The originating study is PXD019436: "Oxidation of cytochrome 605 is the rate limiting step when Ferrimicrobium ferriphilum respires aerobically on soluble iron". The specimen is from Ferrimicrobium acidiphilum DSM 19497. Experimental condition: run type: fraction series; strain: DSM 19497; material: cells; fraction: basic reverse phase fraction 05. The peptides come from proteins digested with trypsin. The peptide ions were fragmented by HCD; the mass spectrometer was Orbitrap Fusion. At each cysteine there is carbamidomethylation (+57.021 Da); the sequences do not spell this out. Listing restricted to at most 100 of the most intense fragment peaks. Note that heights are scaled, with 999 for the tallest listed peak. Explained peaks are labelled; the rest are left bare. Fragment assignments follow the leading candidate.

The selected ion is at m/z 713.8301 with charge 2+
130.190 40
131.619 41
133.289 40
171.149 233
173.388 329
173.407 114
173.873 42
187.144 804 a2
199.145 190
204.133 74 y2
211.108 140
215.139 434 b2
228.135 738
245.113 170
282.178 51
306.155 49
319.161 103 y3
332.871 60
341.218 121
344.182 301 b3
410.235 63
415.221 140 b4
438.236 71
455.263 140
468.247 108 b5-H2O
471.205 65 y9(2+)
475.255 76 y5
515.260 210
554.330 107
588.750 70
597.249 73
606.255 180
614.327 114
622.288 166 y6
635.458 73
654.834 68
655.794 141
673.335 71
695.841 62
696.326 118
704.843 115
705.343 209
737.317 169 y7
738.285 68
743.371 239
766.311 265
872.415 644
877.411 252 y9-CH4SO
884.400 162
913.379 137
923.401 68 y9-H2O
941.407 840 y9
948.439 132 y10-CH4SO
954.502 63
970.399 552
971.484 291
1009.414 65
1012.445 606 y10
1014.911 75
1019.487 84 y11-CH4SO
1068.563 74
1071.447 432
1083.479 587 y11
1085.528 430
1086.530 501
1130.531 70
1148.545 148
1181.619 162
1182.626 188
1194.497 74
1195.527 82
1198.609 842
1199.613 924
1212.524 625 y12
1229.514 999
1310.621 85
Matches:
1) TLEAAGFDM[Oxidation]GVDGK	0.99
Mods: oxidation on M9
Elemental formula: C60H95N15O23S
Calculated monoisotopic mass: 1425.6446 Da
Mass error: +0.7 ppm
Cleavages seen: 9 of 13
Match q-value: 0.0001
Protein's organism: Ferrimicrobium acidiphilum
Neutral mass: 1425.646 Da
Order taken from the database: T1-L2, G6-F7, G10-V11, G13-K14